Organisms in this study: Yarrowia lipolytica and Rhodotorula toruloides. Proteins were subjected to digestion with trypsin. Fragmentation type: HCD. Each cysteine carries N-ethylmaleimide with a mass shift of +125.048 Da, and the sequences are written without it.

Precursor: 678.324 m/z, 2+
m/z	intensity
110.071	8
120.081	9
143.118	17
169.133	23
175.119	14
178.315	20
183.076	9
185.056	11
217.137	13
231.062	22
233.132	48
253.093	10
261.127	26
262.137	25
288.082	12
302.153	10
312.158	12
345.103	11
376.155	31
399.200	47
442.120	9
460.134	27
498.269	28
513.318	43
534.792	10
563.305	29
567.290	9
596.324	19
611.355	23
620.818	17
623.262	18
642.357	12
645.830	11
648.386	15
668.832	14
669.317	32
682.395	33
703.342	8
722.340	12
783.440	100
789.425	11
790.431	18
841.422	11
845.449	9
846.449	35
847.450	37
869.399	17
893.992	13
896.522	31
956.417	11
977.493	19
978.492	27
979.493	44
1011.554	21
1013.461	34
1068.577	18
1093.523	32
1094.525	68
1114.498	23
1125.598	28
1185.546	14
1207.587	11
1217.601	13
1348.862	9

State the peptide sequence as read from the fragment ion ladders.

Precursor at m/z 678.324 and 2+, hence neutral mass 1354.633 Da.

y-ion series, C-terminus onward, starting at 19.018 (water plus a proton):
y2 262.137: +243.119 = a mass that would fit D + K, or G + W, or R + S
y3 399.200: +137.063 = H
y4 498.269: +99.069 = V
y5 611.355: +113.086 = L/I
y6 682.395: +71.040 = A
y7 783.440: +101.045 = T
y8 896.522: +113.082 = L/I
y9 1011.554: +115.032 = D
y10 1068.577: +57.023 = G
y11 1125.598: +57.021 = G
Between the last y ion and the whole peptide (MH+): 230.04 = maybe D + D

Stepping through the b ions from the N-terminus, beginning from a proton (1.007):
b2 231.062: +230.055 = maybe D + D
b3 288.082: +57.020 = G
b4 345.103: +57.021 = G
b5 460.134: +115.031 = D
b? 1094.525: +634.391 = unidentified residues
Last b ion to MH+ minus water: 243.11 = a mass that would fit D + K, or D + Q, or E + N, or G + W

Partial sequence: (230.055 Da)GGDLTALVH(243.119 Da). L is written for L/I.

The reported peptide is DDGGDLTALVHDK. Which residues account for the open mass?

230.055 = DD (calculated 230.054)
243.119 = DK (calculated 243.122)
Its calculated mass is 1354.636 Da, and the precursor gives 1354.633.

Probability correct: 0.99
Matched peaks: y7 at 783.440 | b11 at 1094.525 | y3 at 399.200 | y6 at 682.395 | prec-H2O^2+ at 669.317 | y8 at 896.522 | y11^2+ at 563.305 | y4 at 498.269 | y11 at 1125.598 | b5 at 460.134 | y2 at 262.137 | y5 at 611.355 | b2 at 231.062 | y9 at 1011.554 | y10 at 1068.577 | y12^2+ at 620.818 | b3 at 288.082 | b4 at 345.103 | y10^2+ at 534.792 | internal-HD at 253.093 | b5-H2O at 442.120 | H immonium at 110.071